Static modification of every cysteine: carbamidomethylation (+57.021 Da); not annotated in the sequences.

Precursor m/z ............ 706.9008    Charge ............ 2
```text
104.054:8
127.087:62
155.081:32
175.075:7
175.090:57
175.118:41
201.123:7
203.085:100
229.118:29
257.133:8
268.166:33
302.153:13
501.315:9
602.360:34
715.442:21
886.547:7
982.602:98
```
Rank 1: AMVEPGLITAAALR
Assignment confidence: very strong
Could also be: n/a
Molecular formula: C62H109N17O18S; Error: +0.9 ppm; Intensity explained: 96%; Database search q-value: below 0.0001
Fragment annotation: 104.054 is immonium M, 127.087 is int PG-CO, 155.081 is int PG, 175.090 is a2, 175.118 is y1, 201.123 is int VE-CO, 203.085 is b2, 229.118 is int VE, 268.166 is int PGL, 302.153 is b3, 501.315 is y5, 602.360 is y6, 715.442 is y7, 982.602 is y10

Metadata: Species of origin: Microbacterium sp. LEw-1055. Recorded for this sample: strain: Viu22. The protease here was trypsin. Instrument of acquisition: Q Exactive HF.